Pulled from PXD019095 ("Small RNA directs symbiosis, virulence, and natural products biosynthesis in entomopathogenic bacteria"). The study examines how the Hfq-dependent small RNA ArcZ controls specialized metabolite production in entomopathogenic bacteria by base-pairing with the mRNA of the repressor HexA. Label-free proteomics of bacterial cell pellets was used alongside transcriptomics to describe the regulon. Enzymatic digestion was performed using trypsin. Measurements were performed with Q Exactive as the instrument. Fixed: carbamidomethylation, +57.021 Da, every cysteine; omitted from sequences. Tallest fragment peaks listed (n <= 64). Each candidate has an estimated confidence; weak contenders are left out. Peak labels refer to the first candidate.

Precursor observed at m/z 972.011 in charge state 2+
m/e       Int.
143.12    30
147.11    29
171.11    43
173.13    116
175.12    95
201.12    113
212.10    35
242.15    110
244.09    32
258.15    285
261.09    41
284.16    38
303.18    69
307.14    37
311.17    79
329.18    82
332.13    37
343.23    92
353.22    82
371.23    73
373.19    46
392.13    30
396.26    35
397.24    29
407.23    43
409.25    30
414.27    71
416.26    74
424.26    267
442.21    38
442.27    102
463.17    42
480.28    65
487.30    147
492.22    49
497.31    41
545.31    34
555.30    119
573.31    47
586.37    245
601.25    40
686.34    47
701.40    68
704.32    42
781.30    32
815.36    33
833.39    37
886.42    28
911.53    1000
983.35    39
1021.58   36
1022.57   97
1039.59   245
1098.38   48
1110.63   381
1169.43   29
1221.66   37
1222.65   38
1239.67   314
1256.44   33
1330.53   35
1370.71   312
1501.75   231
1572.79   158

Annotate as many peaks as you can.
175.12  y1
303.18  y2
416.26  y3
487.30  y4
586.37  y5
701.40  y6
911.53  y8
1039.59  y9
1110.63  y10
1239.67  y11
1370.71  y12
1501.75  y13
1572.79  y14
201.12  b2
258.15  b3
371.23  b4
442.27  b5
573.31  b6
833.39  b8
1021.58  y9-H2O
1022.57  y9-NH3
1221.66  y11-H2O
1222.65  y11-NH3
353.22  b4-H2O
424.26  b5-H2O
555.30  b6-H2O
686.34  b7-H2O
886.42  b9-H2O
173.13  a2
343.23  a4
414.27  a5
545.31  a6
143.12  internal IG-CO
171.11  internal IG
242.15  internal LQ
261.09  internal ME
332.13  internal MEA
373.19  internal GLAM
392.13  internal MME
463.17  internal AMME

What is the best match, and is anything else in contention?
SIGLAMMEAQPLDVALQR [near certain]

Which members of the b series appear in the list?
b2, b3, b4, b5, b6 and b8.

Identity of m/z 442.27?
The peak at m/z 442.27 comes from b5, that is, the first 5 residues (SIGLA), charge 1+.